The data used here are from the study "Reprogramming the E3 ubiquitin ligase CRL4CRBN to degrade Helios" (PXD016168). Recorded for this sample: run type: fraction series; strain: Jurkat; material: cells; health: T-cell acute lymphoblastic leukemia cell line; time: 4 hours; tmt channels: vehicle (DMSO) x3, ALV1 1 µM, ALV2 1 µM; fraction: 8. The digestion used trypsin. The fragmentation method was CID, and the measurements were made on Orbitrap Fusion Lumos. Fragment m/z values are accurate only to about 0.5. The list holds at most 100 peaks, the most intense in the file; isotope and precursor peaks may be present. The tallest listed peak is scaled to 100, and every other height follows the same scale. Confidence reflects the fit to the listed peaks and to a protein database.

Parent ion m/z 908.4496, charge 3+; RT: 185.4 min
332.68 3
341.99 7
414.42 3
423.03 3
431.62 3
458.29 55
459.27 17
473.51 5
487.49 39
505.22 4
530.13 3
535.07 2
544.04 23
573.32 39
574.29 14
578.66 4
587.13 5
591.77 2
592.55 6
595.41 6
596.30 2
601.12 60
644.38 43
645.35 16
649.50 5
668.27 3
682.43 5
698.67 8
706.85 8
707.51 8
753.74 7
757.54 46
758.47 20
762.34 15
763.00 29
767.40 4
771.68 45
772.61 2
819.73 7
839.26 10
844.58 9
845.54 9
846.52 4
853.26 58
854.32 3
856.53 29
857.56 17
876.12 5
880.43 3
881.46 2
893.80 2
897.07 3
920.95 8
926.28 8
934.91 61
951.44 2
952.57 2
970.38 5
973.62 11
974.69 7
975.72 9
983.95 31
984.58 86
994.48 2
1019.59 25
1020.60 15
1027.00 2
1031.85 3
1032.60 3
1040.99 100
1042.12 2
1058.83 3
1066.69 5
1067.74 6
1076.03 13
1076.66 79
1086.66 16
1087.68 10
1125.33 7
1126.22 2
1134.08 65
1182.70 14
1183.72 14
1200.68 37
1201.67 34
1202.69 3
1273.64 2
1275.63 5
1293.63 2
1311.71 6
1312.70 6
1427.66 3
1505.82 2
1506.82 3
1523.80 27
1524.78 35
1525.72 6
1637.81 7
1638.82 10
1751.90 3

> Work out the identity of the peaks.
y3 +PWR: 458.29
y4 +D: 573.32
y5 +A: 644.38
y6 +L: 757.54
y7 +V: 856.53
y8 +Y: 1019.59
y10 +EY: 1311.71
y12 +PD: 1523.80
y13 +N: 1637.81
y14^2 +L: 876.12
b3 +(tmt)-LHD: 595.41
b4 +S: 682.43
b6 +YQ: 973.62
b6^2: 487.49
b7 +L: 1086.66
b7^2: 544.04
b8 +N: 1200.68
b8^2: 601.12
b9^2 +P: 649.50
b10^2 +D: 706.85
b11^2 +E: 771.68
b12^2 +Y: 853.26
b13^2 +Y: 934.91
b14^2 +V: 983.95
b15^2 +L: 1040.99
b16^2 +A: 1076.03
y12^2 or b11-H2O^2: 762.34
y9 or b8-H2O: 1182.70
y3+i: 459.27
y4+i: 574.29
b3+i: 596.30
y5+i: 645.35
y6+i: 758.47
y7+i: 857.56
b6+i: 974.69
y8+i: 1020.60
b7+i: 1087.68
b8+i: 1201.67

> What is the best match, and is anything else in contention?
(tmt)-LHDSYQLNPDEYYVLADPWR, almost certain

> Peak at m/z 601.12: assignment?
m/z 601.12 = b8^2; the first 8 residues (LHDSYQLN), charge 2+.

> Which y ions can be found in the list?
y3, y4, y5, y6, y7, y8, y10, y12, y13 and y14.

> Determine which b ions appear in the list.
b3, b4, b6, b7, b8, b9, b10, b11, b12, b13, b14, b15 and b16.